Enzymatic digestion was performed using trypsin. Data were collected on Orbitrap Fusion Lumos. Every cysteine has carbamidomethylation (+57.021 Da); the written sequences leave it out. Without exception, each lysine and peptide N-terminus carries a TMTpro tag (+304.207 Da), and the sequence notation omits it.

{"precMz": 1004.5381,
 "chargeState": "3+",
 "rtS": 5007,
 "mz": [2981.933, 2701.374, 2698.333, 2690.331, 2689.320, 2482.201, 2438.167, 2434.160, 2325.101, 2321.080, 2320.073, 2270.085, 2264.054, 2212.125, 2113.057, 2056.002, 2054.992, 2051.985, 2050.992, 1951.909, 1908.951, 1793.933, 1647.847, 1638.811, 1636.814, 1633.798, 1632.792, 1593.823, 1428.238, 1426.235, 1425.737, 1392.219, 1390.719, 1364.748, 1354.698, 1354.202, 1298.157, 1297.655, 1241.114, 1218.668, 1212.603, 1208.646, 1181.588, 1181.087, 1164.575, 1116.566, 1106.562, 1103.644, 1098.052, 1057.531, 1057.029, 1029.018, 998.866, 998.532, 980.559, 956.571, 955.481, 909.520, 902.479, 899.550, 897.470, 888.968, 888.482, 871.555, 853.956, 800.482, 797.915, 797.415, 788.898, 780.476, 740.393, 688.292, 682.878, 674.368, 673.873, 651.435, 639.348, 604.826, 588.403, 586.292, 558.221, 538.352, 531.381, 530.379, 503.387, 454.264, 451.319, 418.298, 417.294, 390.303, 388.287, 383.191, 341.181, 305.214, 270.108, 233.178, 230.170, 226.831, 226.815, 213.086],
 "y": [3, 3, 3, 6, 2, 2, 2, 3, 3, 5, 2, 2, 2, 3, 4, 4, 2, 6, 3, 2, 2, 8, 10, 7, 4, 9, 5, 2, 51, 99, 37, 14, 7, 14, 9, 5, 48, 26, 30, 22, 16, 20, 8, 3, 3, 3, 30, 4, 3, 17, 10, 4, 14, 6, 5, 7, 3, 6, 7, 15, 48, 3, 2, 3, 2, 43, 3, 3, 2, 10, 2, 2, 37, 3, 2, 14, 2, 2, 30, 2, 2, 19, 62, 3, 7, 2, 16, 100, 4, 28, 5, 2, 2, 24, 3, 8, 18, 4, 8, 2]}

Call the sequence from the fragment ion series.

Precursor: m/z 1004.5381; charge: 3+; neutral mass: 3010.592 Da.

y series, read from the C-terminus, beginning at water plus a proton (19.018):
y1 451.319: +432.301 = K(+304.21)
y2 538.352: +87.033 = S
y3 651.435: +113.083 = L/I
y4 780.476: +129.041 = E
y5 909.520: +129.044 = E
y6 980.559: +71.039 = A
y8 1208.646: +228.087 = perhaps M + P, or N + N (order unknown)
y9 1364.748: +156.102 = R
y11 1593.823: +229.075 = perhaps D + N (order unknown)
y13 1793.933: +200.110 = perhaps L/I + S, or T + V (order unknown)
y14 1908.951: +115.018 = D
y16 2113.057: +204.106 = perhaps F + G (order unknown)
y17 2212.125: +99.068 = V
How far from the last y ion to MH+? 799.47 = an unresolved gap

b ladder, read from the N-terminal end, beginning with a proton (1.007):
b1 418.298: +417.291 = L/I with the terminal +304.21
b2 531.381: +113.083 = L/I
b3 588.403: +57.022 = G
b5 800.482: +212.079 = perhaps D + P (order unknown)
b6 899.550: +99.068 = V
b7 956.571: +57.021 = G
b8 1103.644: +147.073 = F
b9 1218.668: +115.024 = D
b? 1647.847: +429.179 = an unresolved gap

Result: LLG{212.079}VGFD{200.110}{229.075}R{228.087}AEELSK, incomplete where a mass is shown. L stands for leucine or isoleucine, which have the same mass.

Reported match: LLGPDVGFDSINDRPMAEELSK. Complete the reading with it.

PD weighs 212.080, for the gap of 212.079.
SI weighs 200.116, for the gap of 200.110.
ND weighs 229.070, for the gap of 229.075.
PM weighs 228.093, for the gap of 228.087.
The whole peptide comes to 3010.593 Da, against 3010.592 measured.

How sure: 99%
Explained peaks: y1+ = 451.32 | y2+ = 538.35 | y3+ = 651.44 | y4+ = 780.48 | y5+ = 909.52 | y6+ = 980.56 | y8+ = 1208.65 | y8++ = 604.83 | y9+ = 1364.75 | y9++ = 682.88 | y10++ = 740.39 | y11+ = 1593.82 | y11++ = 797.42 | y12++ = 853.96 | y13+ = 1793.93 | y13++ = 897.47 | y14+ = 1908.95 | y16+ = 2113.06 | y16++ = 1057.03 | y17+ = 2212.13 | y17++ = 1106.56 | y19++ = 1212.60 | y20++ = 1241.11 | y21++ = 1297.66 | b1+ = 418.30 | b2+ = 531.38 | b3+ = 588.40 | b5+ = 800.48 | b6+ = 899.55 | b7+ = 956.57 | b8+ = 1103.64 | b9+ = 1218.67 | b13+ = 1647.85 | b14++ = 902.48 | b18++ = 1116.57 | b19++ = 1181.09 | y9-H2O++ = 673.87 | y9-NH3++ = 674.37 | y11-NH3++ = 788.90 | y17-NH3++ = 1098.05 | a1+ = 390.30 | a2+ = 503.39 | a6+ = 871.56 | precursor-H2O+++ = 998.53 | precursor-NH3+++ = 998.87 | int(PD) = 213.09 | int(GPD) = 270.11 | int(LGPD) = 383.19 | int(PMAEE) = 558.22 | cleaved tag = 305.21 | y11++ M+1 = 797.92 | y16++ M+1 = 1057.53 | b19++ M+1 = 1181.59 | y21++ M+1 = 1298.16